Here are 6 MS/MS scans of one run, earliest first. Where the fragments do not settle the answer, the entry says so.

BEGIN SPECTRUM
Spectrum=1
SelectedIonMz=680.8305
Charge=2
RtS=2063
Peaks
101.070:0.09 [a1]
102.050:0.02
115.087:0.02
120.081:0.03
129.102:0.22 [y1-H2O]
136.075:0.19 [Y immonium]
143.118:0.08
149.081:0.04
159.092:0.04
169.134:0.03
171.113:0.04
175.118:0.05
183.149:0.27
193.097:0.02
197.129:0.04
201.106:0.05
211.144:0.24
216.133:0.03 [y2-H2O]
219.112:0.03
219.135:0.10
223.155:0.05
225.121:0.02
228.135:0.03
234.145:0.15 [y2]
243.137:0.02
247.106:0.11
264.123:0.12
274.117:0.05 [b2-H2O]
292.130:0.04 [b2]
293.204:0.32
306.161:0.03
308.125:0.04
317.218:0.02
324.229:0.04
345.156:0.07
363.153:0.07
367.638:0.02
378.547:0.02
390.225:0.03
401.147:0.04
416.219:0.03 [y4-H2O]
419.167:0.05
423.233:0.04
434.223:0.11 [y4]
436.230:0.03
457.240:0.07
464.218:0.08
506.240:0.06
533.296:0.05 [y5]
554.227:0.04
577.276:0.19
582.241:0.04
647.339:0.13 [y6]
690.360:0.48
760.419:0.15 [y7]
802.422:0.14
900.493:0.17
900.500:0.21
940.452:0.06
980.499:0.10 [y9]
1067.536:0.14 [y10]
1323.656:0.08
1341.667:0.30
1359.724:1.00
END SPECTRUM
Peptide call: QYSGYLNVAESK via the M+2 peak
Confidence: 90%
Next best: none found
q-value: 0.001

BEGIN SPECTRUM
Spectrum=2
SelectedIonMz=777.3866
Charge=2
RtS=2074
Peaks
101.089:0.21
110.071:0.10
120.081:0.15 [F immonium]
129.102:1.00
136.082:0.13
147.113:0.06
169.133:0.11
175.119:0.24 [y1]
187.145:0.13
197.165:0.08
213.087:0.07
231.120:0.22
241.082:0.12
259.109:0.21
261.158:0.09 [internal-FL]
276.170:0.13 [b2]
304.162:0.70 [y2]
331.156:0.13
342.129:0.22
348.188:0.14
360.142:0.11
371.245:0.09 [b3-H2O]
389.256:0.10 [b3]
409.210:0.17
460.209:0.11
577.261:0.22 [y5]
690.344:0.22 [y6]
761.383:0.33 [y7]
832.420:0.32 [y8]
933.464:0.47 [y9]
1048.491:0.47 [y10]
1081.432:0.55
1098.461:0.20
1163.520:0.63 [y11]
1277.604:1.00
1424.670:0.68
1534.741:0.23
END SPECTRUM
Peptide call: KFLDDTAALSADER via the M+2 peak
Confidence: 99%
Next best: none found
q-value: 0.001

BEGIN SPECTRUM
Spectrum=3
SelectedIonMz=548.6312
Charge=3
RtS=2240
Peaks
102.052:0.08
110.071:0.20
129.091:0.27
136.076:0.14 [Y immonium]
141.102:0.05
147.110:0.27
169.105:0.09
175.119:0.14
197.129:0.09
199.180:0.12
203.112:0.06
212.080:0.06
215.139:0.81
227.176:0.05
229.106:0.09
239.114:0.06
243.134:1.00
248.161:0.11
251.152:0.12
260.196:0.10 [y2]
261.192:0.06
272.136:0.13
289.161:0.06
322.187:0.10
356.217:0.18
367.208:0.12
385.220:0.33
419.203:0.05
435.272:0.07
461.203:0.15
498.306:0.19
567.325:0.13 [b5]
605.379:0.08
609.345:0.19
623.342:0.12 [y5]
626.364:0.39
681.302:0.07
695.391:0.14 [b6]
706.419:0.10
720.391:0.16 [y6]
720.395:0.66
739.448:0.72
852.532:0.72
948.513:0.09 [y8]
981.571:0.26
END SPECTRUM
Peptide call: NNKPIQIDPAYELK via the M+1 peak
Confidence: 80%
Next best: none found

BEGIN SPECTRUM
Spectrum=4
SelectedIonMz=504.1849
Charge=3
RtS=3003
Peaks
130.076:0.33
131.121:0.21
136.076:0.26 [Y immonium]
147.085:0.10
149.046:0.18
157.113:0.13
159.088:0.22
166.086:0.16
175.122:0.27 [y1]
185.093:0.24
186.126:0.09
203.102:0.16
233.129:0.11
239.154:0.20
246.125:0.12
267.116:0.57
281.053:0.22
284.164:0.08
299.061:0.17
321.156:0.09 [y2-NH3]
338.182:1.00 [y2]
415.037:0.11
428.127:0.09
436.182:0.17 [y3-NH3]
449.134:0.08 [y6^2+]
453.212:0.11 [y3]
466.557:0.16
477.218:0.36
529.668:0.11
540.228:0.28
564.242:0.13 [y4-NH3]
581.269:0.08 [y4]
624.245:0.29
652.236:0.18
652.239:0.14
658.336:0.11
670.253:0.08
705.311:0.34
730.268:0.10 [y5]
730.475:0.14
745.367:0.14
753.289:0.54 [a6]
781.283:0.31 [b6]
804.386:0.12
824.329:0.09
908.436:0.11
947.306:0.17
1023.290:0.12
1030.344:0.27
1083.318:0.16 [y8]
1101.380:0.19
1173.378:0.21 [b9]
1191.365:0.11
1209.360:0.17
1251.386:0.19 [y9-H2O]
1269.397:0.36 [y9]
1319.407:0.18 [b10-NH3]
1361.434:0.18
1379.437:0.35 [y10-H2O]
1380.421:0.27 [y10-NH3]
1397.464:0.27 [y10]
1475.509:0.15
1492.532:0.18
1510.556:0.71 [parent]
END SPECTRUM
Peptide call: IQWGEEC[Methylthio]QDYR and a calcium ion in place of two protons (+37.947 Da), position not fixed by the fragments
Confidence: 90%
Next best: none found

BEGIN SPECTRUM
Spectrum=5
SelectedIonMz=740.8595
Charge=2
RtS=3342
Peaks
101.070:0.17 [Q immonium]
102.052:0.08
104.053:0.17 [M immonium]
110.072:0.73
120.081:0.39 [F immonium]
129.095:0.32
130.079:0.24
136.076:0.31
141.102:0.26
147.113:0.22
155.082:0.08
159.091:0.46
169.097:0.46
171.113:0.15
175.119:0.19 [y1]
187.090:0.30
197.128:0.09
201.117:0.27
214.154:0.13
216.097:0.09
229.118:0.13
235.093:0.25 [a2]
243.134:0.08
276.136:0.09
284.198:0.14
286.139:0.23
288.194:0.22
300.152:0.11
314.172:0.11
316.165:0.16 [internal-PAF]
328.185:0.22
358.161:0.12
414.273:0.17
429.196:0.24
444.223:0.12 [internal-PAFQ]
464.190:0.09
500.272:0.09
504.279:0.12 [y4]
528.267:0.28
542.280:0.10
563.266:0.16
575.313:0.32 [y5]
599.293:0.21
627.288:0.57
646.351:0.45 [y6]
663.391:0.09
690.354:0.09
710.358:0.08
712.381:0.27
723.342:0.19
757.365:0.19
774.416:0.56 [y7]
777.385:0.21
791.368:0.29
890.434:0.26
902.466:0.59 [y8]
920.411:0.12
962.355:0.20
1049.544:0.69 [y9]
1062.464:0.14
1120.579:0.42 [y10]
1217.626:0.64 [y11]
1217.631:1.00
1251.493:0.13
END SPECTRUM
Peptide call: MMPAFQQAASELR via the M+1 peak
Confidence: 99%
Next best: none found
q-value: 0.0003

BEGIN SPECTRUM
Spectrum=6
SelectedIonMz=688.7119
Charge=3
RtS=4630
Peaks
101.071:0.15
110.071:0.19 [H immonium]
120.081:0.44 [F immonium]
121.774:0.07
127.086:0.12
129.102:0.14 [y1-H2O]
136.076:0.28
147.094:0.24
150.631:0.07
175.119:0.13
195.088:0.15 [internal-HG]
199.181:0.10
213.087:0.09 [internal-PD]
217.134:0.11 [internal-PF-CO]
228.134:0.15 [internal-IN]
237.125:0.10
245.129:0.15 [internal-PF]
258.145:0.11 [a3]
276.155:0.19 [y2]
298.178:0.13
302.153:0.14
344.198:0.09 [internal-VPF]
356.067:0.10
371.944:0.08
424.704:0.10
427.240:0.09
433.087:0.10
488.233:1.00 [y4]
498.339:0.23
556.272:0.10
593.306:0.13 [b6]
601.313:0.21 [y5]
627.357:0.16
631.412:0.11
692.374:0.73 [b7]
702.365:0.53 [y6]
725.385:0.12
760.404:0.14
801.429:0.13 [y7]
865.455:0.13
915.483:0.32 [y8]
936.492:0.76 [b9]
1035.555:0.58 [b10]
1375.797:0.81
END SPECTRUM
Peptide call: GIDIHGVPFVINVTLPDEK via the M+1 peak
Confidence: 99%
Next best: none found
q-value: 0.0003

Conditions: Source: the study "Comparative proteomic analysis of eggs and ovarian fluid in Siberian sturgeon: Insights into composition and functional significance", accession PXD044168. This one is from Acipenser baerii. Digestion was done with trypsin. Acquisition was done on Orbitrap Exploris 480.